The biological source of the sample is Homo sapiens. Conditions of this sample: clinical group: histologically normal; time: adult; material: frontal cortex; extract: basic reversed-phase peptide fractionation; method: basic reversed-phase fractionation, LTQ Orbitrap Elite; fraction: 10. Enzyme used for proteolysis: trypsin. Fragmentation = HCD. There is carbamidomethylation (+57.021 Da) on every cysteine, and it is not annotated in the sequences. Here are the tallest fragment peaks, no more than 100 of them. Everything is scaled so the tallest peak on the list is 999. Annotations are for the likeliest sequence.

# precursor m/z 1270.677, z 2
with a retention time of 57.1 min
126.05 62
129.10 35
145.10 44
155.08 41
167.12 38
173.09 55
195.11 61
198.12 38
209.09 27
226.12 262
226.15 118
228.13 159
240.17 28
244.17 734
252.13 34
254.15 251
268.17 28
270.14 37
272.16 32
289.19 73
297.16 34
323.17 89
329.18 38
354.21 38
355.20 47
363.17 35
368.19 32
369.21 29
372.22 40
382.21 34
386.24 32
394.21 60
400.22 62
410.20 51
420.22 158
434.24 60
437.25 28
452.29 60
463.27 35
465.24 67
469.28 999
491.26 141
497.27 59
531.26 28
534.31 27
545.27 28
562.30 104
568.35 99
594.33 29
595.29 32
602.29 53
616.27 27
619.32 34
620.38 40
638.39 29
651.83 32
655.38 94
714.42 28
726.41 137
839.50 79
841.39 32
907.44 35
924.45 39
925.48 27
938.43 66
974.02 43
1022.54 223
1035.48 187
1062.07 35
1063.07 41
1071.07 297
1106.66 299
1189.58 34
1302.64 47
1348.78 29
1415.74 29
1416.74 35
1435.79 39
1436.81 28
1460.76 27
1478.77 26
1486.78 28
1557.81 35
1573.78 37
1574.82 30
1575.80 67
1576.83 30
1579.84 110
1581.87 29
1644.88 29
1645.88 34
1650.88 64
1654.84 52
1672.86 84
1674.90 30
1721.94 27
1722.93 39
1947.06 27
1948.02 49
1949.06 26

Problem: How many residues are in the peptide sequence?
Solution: Residues: 26.

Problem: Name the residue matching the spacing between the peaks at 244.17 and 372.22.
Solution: The gap comes to 128.05. The residue that fits is glutamine (Q), residue mass 128.06.

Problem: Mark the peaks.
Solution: 244.17 -> y(2) | 372.22 -> y(3) | 469.28 -> y(4) | 568.35 -> y(5) | 655.38 -> y(6) | 726.41 -> y(7) | 839.50 -> y(8) | 1106.66 -> y(11) | 1435.79 -> y(14) | 1579.84 -> y(16) | 1650.88 -> y(17) | 974.02 -> y(20)++ | 1022.54 -> y(21)++ | 1071.07 -> y(22)++ | 173.09 -> b(2) | 272.16 -> b(3) | 400.22 -> b(4) | 497.27 -> b(5) | 594.33 -> b(6) | 129.10 -> y(1)-H2O | 226.15 -> y(2)-H2O | 354.21 -> y(3)-H2O | 355.20 -> y(3)-NH3 | 1062.07 -> y(22)-H2O++ | 155.08 -> b(2)-H2O | 254.15 -> b(3)-H2O | 382.21 -> b(4)-H2O | 145.10 -> a(2) | 167.12 -> internal PP-CO | 195.11 -> internal PP | 198.12 -> internal QP-CO | 226.12 -> internal QP | 228.13 -> internal VQ | 268.17 -> internal PGL | 297.16 -> internal PQA | 323.17 -> internal QPP | 329.18 -> internal TVQ | 368.19 -> internal PQAA | 394.21 -> internal PPQA | 420.22 -> internal QPPP | 452.29 -> internal PGLLA | 465.24 -> internal PPQAA | 491.26 -> internal PPPQA | 562.30 -> internal PPPQAA

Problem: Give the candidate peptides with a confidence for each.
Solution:
1. ATVQPPPQAAGSSNQPGLLASVPQPK [very high, 99%]